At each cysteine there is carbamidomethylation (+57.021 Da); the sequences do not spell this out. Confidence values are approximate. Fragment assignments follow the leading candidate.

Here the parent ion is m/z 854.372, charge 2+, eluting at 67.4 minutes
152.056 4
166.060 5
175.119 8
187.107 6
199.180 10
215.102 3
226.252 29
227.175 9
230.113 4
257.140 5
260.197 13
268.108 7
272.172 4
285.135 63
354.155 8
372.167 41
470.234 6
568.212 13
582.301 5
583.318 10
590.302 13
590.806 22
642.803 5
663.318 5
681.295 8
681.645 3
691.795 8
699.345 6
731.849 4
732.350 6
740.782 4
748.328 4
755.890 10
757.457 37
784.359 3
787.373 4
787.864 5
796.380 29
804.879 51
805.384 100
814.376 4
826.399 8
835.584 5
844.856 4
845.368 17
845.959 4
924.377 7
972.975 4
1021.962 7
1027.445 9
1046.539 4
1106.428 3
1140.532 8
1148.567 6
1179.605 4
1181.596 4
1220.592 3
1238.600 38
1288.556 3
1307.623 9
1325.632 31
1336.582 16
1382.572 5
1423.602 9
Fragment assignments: 175.12 (y1 +R) | 568.21 (y4 +PES(+79.97)) | 681.30 (y5 +L) | 924.38 (y8 +AGD) | 1336.58 (y12) | 1423.60 (y13 +S) | 285.14 (b2 +FH) | 372.17 (b3 +S) | 582.30 (b5 +PL) | 784.36 (b7 +SD) | 1027.45 (b10 +AGD) | 1140.53 (b11 +L) | 470.23 (y4-H3PO4) | 583.32 (y5-H3PO4) | 826.40 (y8-H3PO4) | 1238.60 (y12-H3PO4) | 1325.63 (y13-H3PO4) | 663.32 (y13-H3PO4++) | 731.85 (y14-H3PO4++) | 354.16 (b3-H2O) | 257.14 (a2) | 805.38 (parent-H3PO4++) | 845.37 (parent-H2O++) | 732.35 (y14-H3PO4++ iso1)
Proposed peptide: FHSPLSDAGDLPES(+79.97)R
Confidence in the match: near certain
Not ruled out: none found
Formula: C70H107N20O28P
Monoisotopic mass: 1706.7301 Da
Protein match: CASP-like protein 4A2 (At5g62820, Q501G6)
Position in protein: 26-40
Protein's organism: Arabidopsis thaliana
Residues whose order the peaks leave open: F1-H2, P4-L5, S6-D7, A8-D10, P12-S14

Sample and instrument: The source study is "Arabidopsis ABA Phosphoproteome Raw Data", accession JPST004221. The sample is from Arabidopsis thaliana. Recorded for this sample: strain: Col-0; genotype: wild type; material: root; treatment: abscisic acid (ABA); dose: 50 µM; time: 0 min; extract: phosphopeptide enrichment (HAMMOC). Protease: trypsin. For these measurements the instrument was Q Exactive and fragmentation was done by HCD.